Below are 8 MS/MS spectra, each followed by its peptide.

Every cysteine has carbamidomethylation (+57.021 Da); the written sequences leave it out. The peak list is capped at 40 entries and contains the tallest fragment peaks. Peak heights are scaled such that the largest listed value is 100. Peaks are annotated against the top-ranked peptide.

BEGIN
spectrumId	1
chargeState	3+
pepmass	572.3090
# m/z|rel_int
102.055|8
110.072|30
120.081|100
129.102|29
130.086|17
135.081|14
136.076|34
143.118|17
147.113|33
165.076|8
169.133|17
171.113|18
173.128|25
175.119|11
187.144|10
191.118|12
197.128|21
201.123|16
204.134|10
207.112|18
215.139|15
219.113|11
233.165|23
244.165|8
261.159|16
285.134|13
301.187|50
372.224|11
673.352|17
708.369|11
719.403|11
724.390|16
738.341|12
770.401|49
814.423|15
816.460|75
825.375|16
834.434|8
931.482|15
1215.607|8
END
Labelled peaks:
| m/z | ion |
|---|---|
| 147.113 | y1 |
| 204.134 | y2 |
| 301.187 | y3 |
| 372.224 | y4 |
| 673.352 | y7 |
| 770.401 | y8 |
| 261.159 | b2 |
| 129.102 | y1-H2O |
| 130.086 | y1-NH3 |
| 814.423 | b7-H2O |
| 233.165 | a2 |
| 173.128 | int(SI-CO) |
| 201.123 | int(SI) |
| 285.134 | int(FH) |
| 102.055 | imm E |
| 110.072 | imm H |
| 120.081 | imm F |
Candidate sequences:
1. LFIFHSSIPTAEAPGK [fairly high, 90%]
Modifications: none
Molecular formula: C81H123N19O22
Theoretical neutral mass: 1713.9090 Da
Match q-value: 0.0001

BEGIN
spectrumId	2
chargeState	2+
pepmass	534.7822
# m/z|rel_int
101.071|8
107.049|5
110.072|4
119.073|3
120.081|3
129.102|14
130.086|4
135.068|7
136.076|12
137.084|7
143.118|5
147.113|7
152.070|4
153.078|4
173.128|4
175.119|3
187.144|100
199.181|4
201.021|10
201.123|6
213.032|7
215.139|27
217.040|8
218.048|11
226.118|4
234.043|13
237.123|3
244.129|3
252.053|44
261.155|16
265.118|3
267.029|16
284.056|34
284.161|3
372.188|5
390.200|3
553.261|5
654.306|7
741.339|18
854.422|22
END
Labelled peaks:
| m/z | ion |
|---|---|
| 147.113 | y1 |
| 261.155 | y2 |
| 390.200 | y3 |
| 553.261 | y4 |
| 654.306 | y5 |
| 741.339 | y6 |
| 854.422 | y7 |
| 215.139 | b2 |
| 129.102 | y1-H2O |
| 130.086 | y1-NH3 |
| 244.129 | y2-NH3 |
| 372.188 | y3-H2O |
| 187.144 | a2 |
| 173.128 | int(LS-CO) |
| 201.123 | int(LS) |
| 237.123 | int(TY-CO) |
| 265.118 | int(TY) |
| 136.076 | imm Y |
Candidate sequences:
1. TLLSTYENK [high, 99%]
Modifications: none
Molecular formula: C47H77N11O17
Theoretical neutral mass: 1067.5499 Da
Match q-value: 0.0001

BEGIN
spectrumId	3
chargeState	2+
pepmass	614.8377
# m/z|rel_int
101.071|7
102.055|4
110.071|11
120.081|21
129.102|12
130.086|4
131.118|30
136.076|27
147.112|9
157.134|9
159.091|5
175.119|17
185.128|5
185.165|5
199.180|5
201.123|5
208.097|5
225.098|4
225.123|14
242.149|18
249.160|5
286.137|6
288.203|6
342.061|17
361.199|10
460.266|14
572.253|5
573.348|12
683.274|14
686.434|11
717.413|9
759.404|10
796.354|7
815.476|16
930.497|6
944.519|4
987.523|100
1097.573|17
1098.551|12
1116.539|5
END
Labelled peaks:
| m/z | ion |
|---|---|
| 175.119 | y1 |
| 361.199 | y2 |
| 460.266 | y3 |
| 573.348 | y4 |
| 686.434 | y5 |
| 815.476 | y6 |
| 930.497 | y7 |
| 987.523 | y8 |
| 242.149 | b2 |
| 1097.573 | y9-H2O |
| 1098.551 | y9-NH3 |
| 225.123 | b2-NH3 |
| 101.071 | imm Q |
| 102.055 | imm E |
| 159.091 | imm W |
Candidate sequences:
1. LQGDELIVWR [high, 99%]
Modifications: none
Molecular formula: C56H89N15O16
Theoretical neutral mass: 1227.6612 Da
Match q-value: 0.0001

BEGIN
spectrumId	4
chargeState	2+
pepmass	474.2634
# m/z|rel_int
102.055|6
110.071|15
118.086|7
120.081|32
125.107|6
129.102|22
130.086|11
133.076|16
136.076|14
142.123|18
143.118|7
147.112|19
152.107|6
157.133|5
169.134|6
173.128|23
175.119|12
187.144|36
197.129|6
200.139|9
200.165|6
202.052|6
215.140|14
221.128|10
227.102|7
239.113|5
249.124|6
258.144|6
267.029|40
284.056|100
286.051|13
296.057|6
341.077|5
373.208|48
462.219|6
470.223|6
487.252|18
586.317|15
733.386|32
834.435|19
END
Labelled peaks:
| m/z | ion |
|---|---|
| 147.112 | y1 |
| 373.208 | y3 |
| 487.252 | y4 |
| 586.317 | y5 |
| 733.386 | y6 |
| 834.435 | y7 |
| 215.140 | b2 |
| 129.102 | y1-H2O |
| 130.086 | y1-NH3 |
| 258.144 | y2-H2O |
| 470.223 | y4-NH3 |
| 197.129 | b2-H2O |
| 187.144 | a2 |
| 221.128 | int(TF-CO) |
| 227.102 | int(PE) |
| 249.124 | int(TF) |
| 102.055 | imm E |
| 120.081 | imm F |
Candidate sequences:
1. LTFVNPEK [high, 99%]
Modifications: none
Molecular formula: C44H70N10O13
Theoretical neutral mass: 946.5124 Da
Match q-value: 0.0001

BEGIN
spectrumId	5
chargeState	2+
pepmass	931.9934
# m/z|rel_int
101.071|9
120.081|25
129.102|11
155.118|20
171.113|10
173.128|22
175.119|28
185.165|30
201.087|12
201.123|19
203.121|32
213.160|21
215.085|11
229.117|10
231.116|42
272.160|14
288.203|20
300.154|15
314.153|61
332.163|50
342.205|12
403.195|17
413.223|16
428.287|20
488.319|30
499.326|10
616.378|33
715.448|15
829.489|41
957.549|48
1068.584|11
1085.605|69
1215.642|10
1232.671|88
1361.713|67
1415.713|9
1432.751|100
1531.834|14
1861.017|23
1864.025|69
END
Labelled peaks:
| m/z | ion |
|---|---|
| 175.119 | y1 |
| 288.203 | y2 |
| 488.319 | y4 |
| 616.378 | y5 |
| 715.448 | y6 |
| 829.489 | y7 |
| 957.549 | y8 |
| 1085.605 | y9 |
| 1232.671 | y10 |
| 1361.713 | y11 |
| 1432.751 | y12 |
| 1531.834 | y13 |
| 231.116 | b2 |
| 332.163 | b3 |
| 1068.584 | y9-NH3 |
| 1215.642 | y10-NH3 |
| 314.153 | b3-H2O |
| 413.223 | b4-H2O |
| 203.121 | a2 |
| 171.113 | int(VA) |
| 173.128 | int(TV-CO) |
| 201.087 | int(AE) |
| 201.123 | int(TV) |
| 272.160 | int(TVA) |
| 300.154 | int(VAE) |
| 101.071 | imm Q |
| 120.081 | imm F |
Candidate sequences:
1. VMTVAEFQQNVQSILR [high, 99%]
Modifications: none
Molecular formula: C81H135N23O25S
Theoretical neutral mass: 1861.9720 Da
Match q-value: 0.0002

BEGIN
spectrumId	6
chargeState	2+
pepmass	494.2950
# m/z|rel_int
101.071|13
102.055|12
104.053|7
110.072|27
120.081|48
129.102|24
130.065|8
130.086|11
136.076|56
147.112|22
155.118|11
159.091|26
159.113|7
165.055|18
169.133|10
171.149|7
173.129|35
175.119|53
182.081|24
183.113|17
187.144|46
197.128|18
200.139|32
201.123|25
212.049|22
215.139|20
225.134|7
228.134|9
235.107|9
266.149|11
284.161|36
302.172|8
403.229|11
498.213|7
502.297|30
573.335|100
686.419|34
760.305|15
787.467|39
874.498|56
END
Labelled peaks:
| m/z | ion |
|---|---|
| 175.119 | y1 |
| 403.229 | y3 |
| 502.297 | y4 |
| 573.335 | y5 |
| 686.419 | y6 |
| 787.467 | y7 |
| 874.498 | y8 |
| 201.123 | b2 |
| 302.172 | b3 |
| 183.113 | b2-H2O |
| 284.161 | b3-H2O |
| 173.129 | a2 |
| 187.144 | int(TI-CO) |
| 197.128 | int(TI-H2O) |
| 215.139 | int(TI) |
Candidate sequences:
1. ISTIAVLDR [high, 99%]
Modifications: none
Molecular formula: C43H78N12O14
Theoretical neutral mass: 986.5760 Da
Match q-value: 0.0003

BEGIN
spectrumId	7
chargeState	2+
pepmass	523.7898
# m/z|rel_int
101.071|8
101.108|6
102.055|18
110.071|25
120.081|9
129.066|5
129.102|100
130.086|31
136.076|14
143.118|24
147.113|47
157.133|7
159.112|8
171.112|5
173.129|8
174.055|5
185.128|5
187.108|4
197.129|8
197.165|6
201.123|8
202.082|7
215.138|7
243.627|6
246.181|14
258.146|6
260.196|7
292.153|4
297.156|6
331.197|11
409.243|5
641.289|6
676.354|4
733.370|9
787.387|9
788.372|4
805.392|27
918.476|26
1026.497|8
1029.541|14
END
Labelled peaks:
| m/z | ion |
|---|---|
| 147.113 | y1 |
| 260.196 | y2 |
| 676.354 | y6 |
| 805.392 | y7 |
| 918.476 | y8 |
| 787.387 | b7 |
| 129.102 | y1-H2O |
| 130.086 | y1-NH3 |
| 788.372 | y7-NH3 |
| 101.108 | a1 |
| 102.055 | imm E |
Candidate sequences:
1. KLEESEALK [high, 99%]
Modifications: none
Molecular formula: C45H79N11O17
Theoretical neutral mass: 1045.5655 Da
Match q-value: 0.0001

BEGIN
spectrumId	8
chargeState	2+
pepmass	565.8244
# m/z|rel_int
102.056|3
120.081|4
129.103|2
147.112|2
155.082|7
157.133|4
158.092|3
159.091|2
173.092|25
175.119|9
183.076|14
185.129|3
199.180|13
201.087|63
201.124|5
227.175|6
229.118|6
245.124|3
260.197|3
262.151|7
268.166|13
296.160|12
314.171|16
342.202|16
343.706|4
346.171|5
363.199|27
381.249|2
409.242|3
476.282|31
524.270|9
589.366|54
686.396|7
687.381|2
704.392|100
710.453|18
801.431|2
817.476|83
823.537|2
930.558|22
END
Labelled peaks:
| m/z | ion |
|---|---|
| 175.119 | y1 |
| 262.151 | y2 |
| 363.199 | y3 |
| 476.282 | y4 |
| 589.366 | y5 |
| 704.392 | y6 |
| 817.476 | y7 |
| 409.242 | y7^2+ |
| 930.558 | y8 |
| 201.087 | b2 |
| 314.171 | b3 |
| 158.092 | y1-NH3 |
| 245.124 | y2-NH3 |
| 346.171 | y3-NH3 |
| 183.076 | b2-H2O |
| 296.160 | b3-H2O |
| 524.270 | b5-H2O |
| 102.056 | a1 |
| 173.092 | a2 |
| 157.133 | int(AI-CO) |
| 185.129 | int(AI) |
| 199.180 | int(IL-CO) |
| 201.124 | int(LD-CO) |
| 227.175 | int(IL) |
| 229.118 | int(LD) |
| 342.202 | int(ILD) |
Candidate sequences:
1. EAILDLITSR [high, 99%]
Modifications: none
Molecular formula: C49H87N13O17
Theoretical neutral mass: 1129.6343 Da
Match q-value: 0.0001

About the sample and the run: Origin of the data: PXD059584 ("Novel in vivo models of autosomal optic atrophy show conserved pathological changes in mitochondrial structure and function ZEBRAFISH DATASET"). The sample was taken from Danio rerio. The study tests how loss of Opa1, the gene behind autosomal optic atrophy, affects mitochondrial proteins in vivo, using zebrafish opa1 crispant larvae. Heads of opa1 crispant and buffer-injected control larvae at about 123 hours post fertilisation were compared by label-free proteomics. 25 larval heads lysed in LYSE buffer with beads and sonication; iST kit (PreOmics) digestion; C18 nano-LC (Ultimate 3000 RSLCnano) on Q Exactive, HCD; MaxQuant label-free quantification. Peptides were generated by digestion with trypsin. Acquired on Q Exactive. These are deconvoluted peaks, so an ion of higher charge, the precursor included, can appear at its 1+ m/z.